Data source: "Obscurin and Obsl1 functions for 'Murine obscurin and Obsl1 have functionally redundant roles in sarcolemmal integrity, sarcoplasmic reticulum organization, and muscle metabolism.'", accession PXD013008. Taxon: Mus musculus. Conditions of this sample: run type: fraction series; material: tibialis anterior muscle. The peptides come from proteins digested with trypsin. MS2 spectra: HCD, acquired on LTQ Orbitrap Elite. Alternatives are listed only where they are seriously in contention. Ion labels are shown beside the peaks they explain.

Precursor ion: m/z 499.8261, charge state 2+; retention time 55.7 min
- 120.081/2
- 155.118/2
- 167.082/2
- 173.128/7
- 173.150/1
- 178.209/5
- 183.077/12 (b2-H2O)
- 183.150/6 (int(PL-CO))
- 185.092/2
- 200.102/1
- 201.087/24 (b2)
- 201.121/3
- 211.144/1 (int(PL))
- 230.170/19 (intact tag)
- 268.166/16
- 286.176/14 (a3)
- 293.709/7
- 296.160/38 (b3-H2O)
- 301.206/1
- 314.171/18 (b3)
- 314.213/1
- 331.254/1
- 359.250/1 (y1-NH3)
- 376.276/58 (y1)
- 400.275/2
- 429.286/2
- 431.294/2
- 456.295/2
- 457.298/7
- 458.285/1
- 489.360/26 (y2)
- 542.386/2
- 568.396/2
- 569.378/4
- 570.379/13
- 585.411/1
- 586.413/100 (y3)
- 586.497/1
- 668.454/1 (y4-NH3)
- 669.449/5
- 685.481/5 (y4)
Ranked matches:
  (ac)-ASLVPLK(tmt) 99%
Modified residues: acetylation on the N-terminus and a TMT 6/10/11-plex tag on K7
Share of listed intensity explained: 77%
Backbone bonds with an ion: 5 of 6
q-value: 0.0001